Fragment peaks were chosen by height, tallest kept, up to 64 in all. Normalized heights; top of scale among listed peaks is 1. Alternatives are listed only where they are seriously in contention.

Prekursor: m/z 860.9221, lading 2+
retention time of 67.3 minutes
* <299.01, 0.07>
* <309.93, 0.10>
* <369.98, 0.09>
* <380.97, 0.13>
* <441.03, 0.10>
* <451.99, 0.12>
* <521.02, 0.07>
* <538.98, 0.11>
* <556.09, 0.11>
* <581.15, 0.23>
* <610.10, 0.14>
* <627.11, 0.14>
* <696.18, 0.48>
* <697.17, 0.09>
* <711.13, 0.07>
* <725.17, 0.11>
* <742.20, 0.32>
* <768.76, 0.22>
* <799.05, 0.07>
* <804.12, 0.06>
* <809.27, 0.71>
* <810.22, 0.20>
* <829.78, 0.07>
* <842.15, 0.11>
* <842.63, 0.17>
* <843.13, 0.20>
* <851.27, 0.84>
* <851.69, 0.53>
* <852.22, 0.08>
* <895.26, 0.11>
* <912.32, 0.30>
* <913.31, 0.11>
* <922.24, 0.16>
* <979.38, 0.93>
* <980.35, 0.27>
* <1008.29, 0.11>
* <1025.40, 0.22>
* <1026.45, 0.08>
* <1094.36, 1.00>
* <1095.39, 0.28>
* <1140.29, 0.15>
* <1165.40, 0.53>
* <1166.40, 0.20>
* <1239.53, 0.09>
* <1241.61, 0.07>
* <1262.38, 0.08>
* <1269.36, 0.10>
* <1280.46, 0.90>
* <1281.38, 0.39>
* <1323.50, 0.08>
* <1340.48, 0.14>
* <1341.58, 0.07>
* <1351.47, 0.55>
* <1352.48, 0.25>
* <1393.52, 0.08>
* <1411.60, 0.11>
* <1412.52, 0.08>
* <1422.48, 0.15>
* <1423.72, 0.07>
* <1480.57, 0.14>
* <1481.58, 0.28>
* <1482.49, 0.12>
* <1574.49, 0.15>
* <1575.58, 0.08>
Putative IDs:
- LANAADADGLLDEAAYK (prob. 99%)
Mass error: -1.1 ppm
Share of listed intensity explained: 83%
Cleavages seen: 16 of 16
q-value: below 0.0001
Measured neutral mass: 1719.830 Da
Identified fragments: 309.93 is y2, 380.97 is y3, 451.99 is y4, 581.15 is y5, 696.18 is y6, 809.27 is y7, 922.24 is y8, 979.38 is y9, 1094.36 is y10, 1165.40 is y11, 1280.46 is y12, 1351.47 is y13, 1422.48 is y14, 768.76 is y15++, 804.12 is y16++, 299.01 is b3, 369.98 is b4, 441.03 is b5, 556.09 is b6, 627.11 is b7, 742.20 is b8, 799.05 is b9, 912.32 is b10, 1025.40 is b11, 1140.29 is b12, 1269.36 is b13, 1340.48 is b14, 1411.60 is b15, 1574.49 is b16, 1262.38 is y12-H2O, 610.10 is b7-NH3, 725.17 is b8-NH3, 895.26 is b10-NH3, 1008.29 is b11-NH3, 1323.50 is b14-NH3, 1393.52 is b15-H2O, 1241.61 is a13, 851.69 is parent-H2O++, 697.17 is y6 iso1, 810.22 is y7 iso1, 913.31 is b10 iso1, 980.35 is y9 iso1, 1026.45 is b11 iso1, 1095.39 is y10 iso1, 1166.40 is y11 iso1, 1281.38 is y12 iso1, 1341.58 is b14 iso1, 1352.48 is y13 iso1, 1412.52 is b15 iso1, 1575.58 is b16 iso1

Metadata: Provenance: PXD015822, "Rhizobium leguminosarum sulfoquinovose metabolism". The specimen is from Rhizobium cf. leguminosarum. The study examines how Rhizobium leguminosarum metabolises sulfoquinovose by comparing whole-cell proteomes of cultures grown with and without sulfoquinovose. Five biological replicates per growth condition were analysed by label-free quantification. The sample: material: whole cell lysate; treatment: sulfoquinovose. Digest: trypsin. Acquisition details: instrument LTQ Orbitrap Elite, fragmentation CID. Fragment tolerance: 0.5 m/z.